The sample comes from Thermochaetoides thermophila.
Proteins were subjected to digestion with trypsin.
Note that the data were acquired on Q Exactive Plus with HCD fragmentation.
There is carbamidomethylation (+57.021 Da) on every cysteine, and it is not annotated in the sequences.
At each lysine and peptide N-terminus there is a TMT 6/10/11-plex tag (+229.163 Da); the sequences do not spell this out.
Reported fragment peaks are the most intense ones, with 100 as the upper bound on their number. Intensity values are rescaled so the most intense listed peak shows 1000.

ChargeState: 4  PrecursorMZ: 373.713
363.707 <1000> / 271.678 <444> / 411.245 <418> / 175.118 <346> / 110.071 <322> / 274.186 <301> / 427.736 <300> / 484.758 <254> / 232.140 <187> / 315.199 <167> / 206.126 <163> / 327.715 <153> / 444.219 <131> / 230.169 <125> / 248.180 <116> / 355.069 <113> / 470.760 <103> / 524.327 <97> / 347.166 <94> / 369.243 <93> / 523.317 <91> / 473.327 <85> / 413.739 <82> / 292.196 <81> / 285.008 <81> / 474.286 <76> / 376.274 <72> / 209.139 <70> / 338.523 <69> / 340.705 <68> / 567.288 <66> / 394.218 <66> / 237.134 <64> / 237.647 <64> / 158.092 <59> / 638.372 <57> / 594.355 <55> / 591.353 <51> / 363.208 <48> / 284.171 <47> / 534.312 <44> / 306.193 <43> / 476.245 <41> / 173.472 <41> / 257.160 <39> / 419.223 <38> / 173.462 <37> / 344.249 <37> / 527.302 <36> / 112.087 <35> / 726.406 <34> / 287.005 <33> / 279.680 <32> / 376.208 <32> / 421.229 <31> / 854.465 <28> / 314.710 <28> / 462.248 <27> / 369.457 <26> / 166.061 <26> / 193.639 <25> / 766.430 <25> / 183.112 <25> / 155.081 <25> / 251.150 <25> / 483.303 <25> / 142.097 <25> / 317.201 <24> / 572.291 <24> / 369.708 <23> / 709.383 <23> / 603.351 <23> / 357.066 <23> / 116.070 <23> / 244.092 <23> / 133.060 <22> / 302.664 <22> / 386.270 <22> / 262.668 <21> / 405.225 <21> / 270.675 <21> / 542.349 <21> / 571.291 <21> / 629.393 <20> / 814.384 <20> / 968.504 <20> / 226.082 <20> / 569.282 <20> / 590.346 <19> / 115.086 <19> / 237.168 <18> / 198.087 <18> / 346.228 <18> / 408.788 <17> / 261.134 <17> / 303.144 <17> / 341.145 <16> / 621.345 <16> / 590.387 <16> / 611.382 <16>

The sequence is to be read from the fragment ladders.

Precursor m/z 373.713 at 4+ works out to 1490.823 Da neutral mass.

y series, reading in from the C-terminus, initial value water plus a proton (19.018):
y1 175.118: +156.100 = R
y2 274.186: +99.068 = V
y3 411.245: +137.059 = H
y4 524.327: +113.082 = L/I
y5 638.372: +114.045 = N
y6 766.430: +128.058 = Q
Last y ion to MH+: 725.40 = residues left unassigned

b ladder (N-terminus first), start = proton (1.007):
b1 386.270: +385.263 = R with the terminal +229.16
b(n) 611.382: +225.112 = a gap, perhaps P + Q
b(n) 726.406: +115.024 = maybe D
b(n) 854.465: +128.059 = Q
b(n) 968.504: +114.039 = N

The steps fix R<225.112><115.024>QNLHVR, where a mass stands for residues that they leave open. L stands for leucine or isoleucine, which have the same mass.

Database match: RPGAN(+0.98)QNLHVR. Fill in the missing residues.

225.112: PGA, 225.111 by calculation
115.024: N(+0.98), 115.027 by calculation
Peptide mass: 1490.827 Da (calculated).

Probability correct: 99%
Peaks accounted for: 175.12 (y1), 274.19 (y2), 411.25 (y3), 206.13 (y3 2+), 524.33 (y4), 262.67 (y4 2+), 638.37 (y5), 766.43 (y6), 386.27 (b1), 193.64 (b1 2+), 270.68 (b3 2+), 611.38 (b4), 306.19 (b4 2+), 726.41 (b5), 363.71 (b5 2+), 854.47 (b6), 427.74 (b6 2+), 968.50 (b7), 484.76 (b7 2+), 158.09 (y1-NH3), 257.16 (y2-NH3), 394.22 (y3-NH3), 621.35 (y5-NH3), 523.32 (b3-NH3), 594.36 (b4-NH3), 709.38 (b5-NH3), 419.22 (b6-NH3 2+), 476.25 (b7-NH3 2+), 369.46 (p-NH3 4+), 155.08 (internal PG), 209.14 (internal HV-CO), 237.13 (internal HV), 244.09 (internal N(+0.98)Q), 251.15 (internal LH), 341.15 (internal PGAN(+0.98)), 110.07 (Imm-H), 112.09 (Imm-R-NH3), 230.17 (intact tag), 369.71 (p-NH3 4+ iso1)